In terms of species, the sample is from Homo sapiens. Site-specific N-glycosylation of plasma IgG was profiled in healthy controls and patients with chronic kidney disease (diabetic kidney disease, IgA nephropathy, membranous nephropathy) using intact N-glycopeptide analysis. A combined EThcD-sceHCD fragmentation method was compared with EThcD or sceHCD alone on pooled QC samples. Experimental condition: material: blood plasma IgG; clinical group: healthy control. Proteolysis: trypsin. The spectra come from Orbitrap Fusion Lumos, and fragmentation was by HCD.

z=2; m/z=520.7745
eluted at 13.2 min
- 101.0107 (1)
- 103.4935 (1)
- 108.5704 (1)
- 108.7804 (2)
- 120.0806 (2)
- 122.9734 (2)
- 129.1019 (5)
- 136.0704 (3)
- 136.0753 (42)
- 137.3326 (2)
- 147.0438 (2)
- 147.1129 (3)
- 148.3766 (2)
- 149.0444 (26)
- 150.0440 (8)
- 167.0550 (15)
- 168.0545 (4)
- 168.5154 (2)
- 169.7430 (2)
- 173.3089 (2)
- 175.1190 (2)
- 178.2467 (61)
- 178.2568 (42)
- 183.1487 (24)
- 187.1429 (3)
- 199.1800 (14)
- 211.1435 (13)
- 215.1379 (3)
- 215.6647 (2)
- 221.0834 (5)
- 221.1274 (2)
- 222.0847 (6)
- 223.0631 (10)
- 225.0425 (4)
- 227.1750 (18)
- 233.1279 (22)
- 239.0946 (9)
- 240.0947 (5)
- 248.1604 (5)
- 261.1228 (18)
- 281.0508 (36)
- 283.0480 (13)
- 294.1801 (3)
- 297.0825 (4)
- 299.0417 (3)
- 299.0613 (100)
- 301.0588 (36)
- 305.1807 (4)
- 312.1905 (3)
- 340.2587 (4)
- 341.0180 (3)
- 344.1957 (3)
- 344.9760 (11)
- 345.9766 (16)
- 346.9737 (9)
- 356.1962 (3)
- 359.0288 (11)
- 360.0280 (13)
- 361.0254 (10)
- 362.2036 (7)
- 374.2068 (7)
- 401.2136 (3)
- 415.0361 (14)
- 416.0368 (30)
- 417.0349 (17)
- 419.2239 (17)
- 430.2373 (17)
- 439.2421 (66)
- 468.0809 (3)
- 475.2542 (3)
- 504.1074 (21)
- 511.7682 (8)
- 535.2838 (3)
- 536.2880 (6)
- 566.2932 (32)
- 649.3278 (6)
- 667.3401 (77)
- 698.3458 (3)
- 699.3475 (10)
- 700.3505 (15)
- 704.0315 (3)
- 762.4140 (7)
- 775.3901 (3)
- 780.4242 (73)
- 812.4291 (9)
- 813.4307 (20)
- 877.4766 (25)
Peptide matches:
1) LPYTFGGGTK - 99%
Bond coverage: 8 of 9
Peptide ends: one end was not made by the enzyme
Order taken from the database: L1-P2
Labelled peaks: 147.1129 (y1); 248.1604 (y2); 305.1807 (y3); 362.2036 (y4); 419.2239 (y5); 566.2932 (y6); 667.3401 (y7); 211.1435 (b2); 374.2068 (b3); 475.2542 (b4); 129.1019 (y1-H2O); 344.1957 (y4-H2O); 401.2136 (y5-H2O); 649.3278 (y7-H2O); 356.1962 (b3-H2O); 183.1487 (a2); 511.7682 (parent-H2O++); 120.0806 (F immonium); 136.0753 (Y immonium)